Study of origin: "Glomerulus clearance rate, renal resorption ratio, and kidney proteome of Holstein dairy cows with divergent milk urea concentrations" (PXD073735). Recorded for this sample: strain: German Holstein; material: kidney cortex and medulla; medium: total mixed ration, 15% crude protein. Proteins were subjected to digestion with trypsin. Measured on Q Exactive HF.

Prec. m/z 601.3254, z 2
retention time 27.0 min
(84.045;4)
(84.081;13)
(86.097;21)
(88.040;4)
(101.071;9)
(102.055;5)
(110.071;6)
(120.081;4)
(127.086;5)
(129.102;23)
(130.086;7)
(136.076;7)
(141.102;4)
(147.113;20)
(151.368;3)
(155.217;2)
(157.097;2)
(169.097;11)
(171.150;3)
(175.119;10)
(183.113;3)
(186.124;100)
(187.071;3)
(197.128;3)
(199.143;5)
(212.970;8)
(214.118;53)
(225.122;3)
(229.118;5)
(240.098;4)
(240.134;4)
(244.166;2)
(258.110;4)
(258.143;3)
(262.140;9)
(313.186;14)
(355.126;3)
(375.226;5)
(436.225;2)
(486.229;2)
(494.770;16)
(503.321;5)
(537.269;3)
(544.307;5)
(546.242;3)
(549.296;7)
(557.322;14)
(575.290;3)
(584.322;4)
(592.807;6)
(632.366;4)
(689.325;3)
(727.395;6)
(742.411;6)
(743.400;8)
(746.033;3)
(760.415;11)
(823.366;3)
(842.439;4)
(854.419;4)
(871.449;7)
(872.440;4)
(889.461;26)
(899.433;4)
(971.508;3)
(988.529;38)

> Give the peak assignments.
y1 = 147.113, y2 = 262.140, y3 = 375.226, y4 = 503.321, y5 = 632.366, y6 = 760.415, y7 = 889.461, y8 = 988.529, y8 2+ = 494.770, y9 2+ = 544.307, b2 = 214.118, b3 = 313.186, y1-H2O = 129.102, y1-NH3 = 130.086, y6-H2O = 742.411, y6-NH3 = 743.400, y7-H2O = 871.449, y7-NH3 = 872.440, y7-H2O 2+ = 436.225, y8-NH3 = 971.508, a2 = 186.124, parent-NH3 2+ = 592.807, internal VV-CO = 171.150, internal VV = 199.143, internal VE = 229.118, internal EQ-H2O = 240.098, internal EK-H2O = 240.134, internal EQ = 258.110, internal EK = 258.143, imm(E-H2O) = 84.045, imm(K-NH3) = 84.081, imm(L/I) = 86.097, imm(D) = 88.040, imm(Q) = 101.071, imm(E) = 102.055

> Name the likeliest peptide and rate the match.
NVVEQEKIDK
Estimated probability: 99%
Competing matches: -